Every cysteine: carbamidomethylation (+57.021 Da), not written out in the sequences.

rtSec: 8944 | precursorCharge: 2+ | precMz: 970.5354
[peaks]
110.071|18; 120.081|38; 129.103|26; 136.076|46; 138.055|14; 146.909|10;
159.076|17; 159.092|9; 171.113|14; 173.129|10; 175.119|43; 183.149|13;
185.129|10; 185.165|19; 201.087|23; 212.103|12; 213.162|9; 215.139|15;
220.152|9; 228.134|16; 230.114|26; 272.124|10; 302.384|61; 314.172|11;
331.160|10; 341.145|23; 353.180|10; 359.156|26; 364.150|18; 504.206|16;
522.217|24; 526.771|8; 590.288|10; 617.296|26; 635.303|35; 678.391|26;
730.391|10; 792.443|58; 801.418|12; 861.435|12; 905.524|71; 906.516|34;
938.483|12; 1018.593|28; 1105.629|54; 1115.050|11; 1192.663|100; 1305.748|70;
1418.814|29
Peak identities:
175.119  y1 +R
678.391  y6
792.443  y7 +N
905.524  y8 +I
1018.593  y9 +L
1105.629  y10 +S
1192.663  y11 +S
1305.748  y12 +L
1418.814  y13 +L
159.076  b2 +SA
230.114  b3 +A
359.156  b4 +E
522.217  b5 +Y
635.303  b6 +L
212.103  b3-H2O
341.145  b4-H2O
504.206  b5-H2O
617.296  b6-H2O
331.160  a4
185.165  int LV-CO
201.087  int AE
213.162  int LV
228.134  int IN
272.124  int AAE
364.150  int AEY
120.081  imm. F
136.076  imm. Y
906.516  y8 M+1
Candidate: SAAEYLLSSLINGSFLVR
Probability correct: 0.90
Monoisotopic mass: 1939.0415 Da; Error: +7.6 ppm; Cleavages seen: 12 of 17; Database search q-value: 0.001; Measured neutral mass: 1939.056 Da; Order not shown by the fragments: S1-A2, G13-V17

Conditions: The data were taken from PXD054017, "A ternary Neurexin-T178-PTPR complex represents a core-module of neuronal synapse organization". The study's record names Mus musculus and Rattus norvegicus. The sample: material: brain membrane fraction; treatment: none (input membranes); method: Q Exactive HF-X, HCD top25. Enzyme used for proteolysis: trypsin. Method used for fragmentation: HCD.